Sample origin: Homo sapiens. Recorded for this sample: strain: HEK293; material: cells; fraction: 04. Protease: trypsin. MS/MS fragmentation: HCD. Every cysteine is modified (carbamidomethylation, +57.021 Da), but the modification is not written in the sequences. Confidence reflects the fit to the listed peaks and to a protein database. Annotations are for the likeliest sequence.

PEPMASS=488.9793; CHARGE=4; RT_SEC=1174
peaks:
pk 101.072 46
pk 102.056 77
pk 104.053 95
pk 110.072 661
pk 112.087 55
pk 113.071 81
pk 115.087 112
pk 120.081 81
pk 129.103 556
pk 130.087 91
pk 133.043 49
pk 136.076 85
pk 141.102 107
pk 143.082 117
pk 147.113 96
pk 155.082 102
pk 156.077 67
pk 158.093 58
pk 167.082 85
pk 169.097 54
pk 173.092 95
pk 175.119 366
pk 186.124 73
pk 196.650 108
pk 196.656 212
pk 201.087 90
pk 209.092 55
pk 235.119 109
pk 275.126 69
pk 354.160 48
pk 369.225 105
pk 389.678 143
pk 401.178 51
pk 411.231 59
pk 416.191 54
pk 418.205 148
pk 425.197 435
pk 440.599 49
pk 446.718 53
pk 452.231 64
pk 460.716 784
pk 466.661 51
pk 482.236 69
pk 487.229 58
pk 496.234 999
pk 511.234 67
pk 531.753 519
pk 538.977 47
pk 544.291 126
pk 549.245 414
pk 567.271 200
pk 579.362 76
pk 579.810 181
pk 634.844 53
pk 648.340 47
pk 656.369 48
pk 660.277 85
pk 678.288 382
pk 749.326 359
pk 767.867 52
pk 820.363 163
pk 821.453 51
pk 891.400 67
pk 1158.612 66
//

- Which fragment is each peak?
  496.23 is b(10)^2, 460.72 is b(9)^2, 110.07 is immonium H, 531.75 is b(11)^2, 425.20 is b(8)^2, 549.25 is b(4), 678.29 is y(5), 175.12 is y(1), 749.33 is y(6), 567.27 is b(12)^2, 820.36 is y(7), 418.21 is y(3), 389.68 is b(7)^2, 143.08 is int(AA), 115.09 is int(AA-28), 173.09 is int(AE-28), 104.05 is immonium M, 201.09 is int(AE), 660.28 is y(5)-18, 102.06 is immonium E, 275.13 is b(2), 891.40 is y(8), 487.23 is b(10)-18^2, 158.09 is y(1)-17, 112.09 is immonium R-17, 416.19 is b(8)-18^2, 401.18 is y(3)-17, 354.16 is b(6)^2, 101.07 is immonium Q

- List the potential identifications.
  #1 HHHHSAAAAAAAAAEMQDR: 0.99